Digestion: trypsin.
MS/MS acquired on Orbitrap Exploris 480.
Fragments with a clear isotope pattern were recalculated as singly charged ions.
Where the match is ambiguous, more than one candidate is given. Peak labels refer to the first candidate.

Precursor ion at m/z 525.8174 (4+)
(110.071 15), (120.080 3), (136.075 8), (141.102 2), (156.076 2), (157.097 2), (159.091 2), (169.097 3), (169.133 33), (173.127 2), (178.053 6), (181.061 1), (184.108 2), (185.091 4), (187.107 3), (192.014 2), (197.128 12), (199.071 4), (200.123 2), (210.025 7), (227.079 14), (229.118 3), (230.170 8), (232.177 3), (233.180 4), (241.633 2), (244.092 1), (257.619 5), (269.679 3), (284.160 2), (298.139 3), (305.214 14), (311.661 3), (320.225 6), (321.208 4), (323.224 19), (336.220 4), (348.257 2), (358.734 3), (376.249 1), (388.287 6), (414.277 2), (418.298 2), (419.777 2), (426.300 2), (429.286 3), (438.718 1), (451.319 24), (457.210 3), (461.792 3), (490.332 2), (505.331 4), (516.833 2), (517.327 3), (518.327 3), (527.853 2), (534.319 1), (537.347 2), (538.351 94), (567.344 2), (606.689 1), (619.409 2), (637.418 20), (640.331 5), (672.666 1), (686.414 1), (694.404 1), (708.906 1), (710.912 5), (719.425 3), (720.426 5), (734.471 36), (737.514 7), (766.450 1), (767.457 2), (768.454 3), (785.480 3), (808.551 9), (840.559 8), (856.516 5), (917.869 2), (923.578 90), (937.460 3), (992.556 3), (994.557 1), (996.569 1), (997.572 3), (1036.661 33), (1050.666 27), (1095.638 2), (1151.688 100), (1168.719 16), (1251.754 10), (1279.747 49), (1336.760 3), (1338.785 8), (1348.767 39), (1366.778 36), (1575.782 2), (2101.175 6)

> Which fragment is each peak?
157.097 SP-CO internal; 169.097 VS-H2O internal; 169.133 PV-CO internal; 185.091 SP internal; 187.107 VS internal; 197.128 PV internal; 229.118 DI internal; 244.092 DQ internal; 269.679 y2++; 284.160 SPV internal; 305.214 cleaved tag; 358.734 y4-H2O++; 451.319 y1+; 538.351 y2+; 567.344 b5-H2O++; 619.409 y3-H2O+; 637.418 y3+; 734.471 y4+; 737.514 b1+; 808.551 b2+; 923.578 b3+; 1036.661 b4+; 1151.688 b5+; 1251.754 a6+; 1279.747 b6+; 1338.785 a7+; 1348.767 b7-H2O+; 1366.778 b7+

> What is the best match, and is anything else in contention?
[TMTpro]-K[TMTpro]ADIDQSPVSK[TMTpro] - 0.99

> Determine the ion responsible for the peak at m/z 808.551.
That peak, m/z 808.551, is b2+: the first 2 residues (KA), charge 1+.

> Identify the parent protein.
Peptidyl-prolyl cis-trans isomerase G (Ppig, O55035), residues 679 to 689.

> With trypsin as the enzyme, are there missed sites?
Number missed: 1, directly after K1.